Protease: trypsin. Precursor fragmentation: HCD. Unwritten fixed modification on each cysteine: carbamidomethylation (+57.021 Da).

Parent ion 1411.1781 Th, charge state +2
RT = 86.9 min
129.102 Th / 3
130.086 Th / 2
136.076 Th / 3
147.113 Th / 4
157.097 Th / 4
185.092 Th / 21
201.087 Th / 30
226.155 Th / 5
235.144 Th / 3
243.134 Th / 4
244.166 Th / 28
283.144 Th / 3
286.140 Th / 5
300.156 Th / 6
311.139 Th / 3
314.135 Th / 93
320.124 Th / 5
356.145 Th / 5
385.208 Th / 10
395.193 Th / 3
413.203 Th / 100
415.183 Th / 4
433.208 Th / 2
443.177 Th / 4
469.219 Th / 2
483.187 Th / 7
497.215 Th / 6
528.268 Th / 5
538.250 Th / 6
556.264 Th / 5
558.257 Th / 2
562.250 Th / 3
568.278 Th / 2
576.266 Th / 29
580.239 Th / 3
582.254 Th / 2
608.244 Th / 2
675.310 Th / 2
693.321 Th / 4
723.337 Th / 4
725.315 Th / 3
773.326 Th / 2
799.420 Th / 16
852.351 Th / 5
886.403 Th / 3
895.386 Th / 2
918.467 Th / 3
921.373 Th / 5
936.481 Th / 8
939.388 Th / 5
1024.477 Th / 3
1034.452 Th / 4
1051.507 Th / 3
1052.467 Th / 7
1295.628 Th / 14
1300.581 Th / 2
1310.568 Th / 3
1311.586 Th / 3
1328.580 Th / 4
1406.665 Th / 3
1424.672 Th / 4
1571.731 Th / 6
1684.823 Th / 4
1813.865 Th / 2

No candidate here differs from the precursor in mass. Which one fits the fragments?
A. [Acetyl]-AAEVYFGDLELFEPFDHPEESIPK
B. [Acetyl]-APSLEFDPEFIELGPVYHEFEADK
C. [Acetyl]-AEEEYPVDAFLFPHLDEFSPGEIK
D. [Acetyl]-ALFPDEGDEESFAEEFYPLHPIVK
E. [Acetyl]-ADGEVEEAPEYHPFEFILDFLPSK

A

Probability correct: 99%
Peak labels: y1-H2O+ at 129.102, y1-NH3+ at 130.086, imm Y at 136.076, y1+ at 147.113, a2+ at 157.097, b2+ at 185.092, AE internal at 201.087, y2-H2O+ at 226.155, LE internal at 243.134, y2+ at 244.166, YF-CO internal at 283.144, a3+ at 286.140, AEV internal at 300.156, YF internal at 311.139, b3+ at 314.135, FGD internal at 320.124, PEE internal at 356.145, a4+ at 385.208, b4-H2O+ at 395.193, b4+ at 413.203, GDLE internal at 415.183, FGDL internal at 433.208, PEES internal at 443.177, YFGD internal at 483.187, PFDH internal at 497.215, PEESI internal at 556.264, b5-H2O+ at 558.257, b5+ at 576.266, b6+ at 723.337, y7+ at 799.420, b8+ at 895.386, y8-H2O+ at 918.467, y8+ at 936.481, y9+ at 1051.507, y11+ at 1295.628, y12-H2O+ at 1406.665, y12+ at 1424.672, y13+ at 1571.731, y14+ at 1684.823, y15+ at 1813.865